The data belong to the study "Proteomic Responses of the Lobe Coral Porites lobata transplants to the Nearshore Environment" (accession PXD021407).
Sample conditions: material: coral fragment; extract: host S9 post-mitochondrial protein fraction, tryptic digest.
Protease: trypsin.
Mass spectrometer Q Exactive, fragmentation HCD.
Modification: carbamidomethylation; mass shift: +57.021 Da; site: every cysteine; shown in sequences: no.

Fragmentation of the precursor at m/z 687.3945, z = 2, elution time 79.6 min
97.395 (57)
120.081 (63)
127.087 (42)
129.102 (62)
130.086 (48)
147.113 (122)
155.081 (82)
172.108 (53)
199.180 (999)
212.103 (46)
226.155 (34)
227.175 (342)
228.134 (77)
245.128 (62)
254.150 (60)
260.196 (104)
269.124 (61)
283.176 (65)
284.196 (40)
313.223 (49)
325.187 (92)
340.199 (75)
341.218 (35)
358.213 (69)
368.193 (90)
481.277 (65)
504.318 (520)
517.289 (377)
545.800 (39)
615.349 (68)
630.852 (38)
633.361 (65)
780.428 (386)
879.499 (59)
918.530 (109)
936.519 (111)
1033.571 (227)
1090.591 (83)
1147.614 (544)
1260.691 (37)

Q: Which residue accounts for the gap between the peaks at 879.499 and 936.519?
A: The gap comes to 57.020. The residue that fits is glycine (G), residue mass 57.021.

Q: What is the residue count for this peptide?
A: Residue count: 13.

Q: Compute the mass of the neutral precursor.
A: (m/z − 1.00728) × 2 = 1372.774 Da.

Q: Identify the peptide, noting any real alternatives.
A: ILGGPGVFEPFLK (prob. 99%)

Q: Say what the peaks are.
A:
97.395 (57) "?"
120.081 (63) "F immonium"
127.087 (42) "internal GP-CO"
129.102 (62) "y1-H2O"
130.086 (48) "y1-NH3"
147.113 (122) "y1"
155.081 (82) "internal GP"
172.108 (53) "?"
199.180 (999) "a2"
212.103 (46) "internal GGP"
226.155 (34) "?"
227.175 (342) "b2"
228.134 (77) "internal LGG"
245.128 (62) "internal PF"
254.150 (60) "internal PGV"
260.196 (104) "y2"
269.124 (61) "internal GGPG"
283.176 (65) "?"
284.196 (40) "b3"
313.223 (49) "a4"
325.187 (92) "internal LGGP"
340.199 (75) "?"
341.218 (35) "b4"
358.213 (69) "internal PFL"
368.193 (90) "?"
481.277 (65) "?"
504.318 (520) "y4"
517.289 (377) "y9(2+)"
545.800 (39) "y10(2+)"
615.349 (68) "y5-H2O"
630.852 (38) "y12(2+)"
633.361 (65) "y5"
780.428 (386) "y6"
879.499 (59) "y7"
918.530 (109) "?"
936.519 (111) "y8"
1033.571 (227) "y9"
1090.591 (83) "y10"
1147.614 (544) "y11"
1260.691 (37) "y12"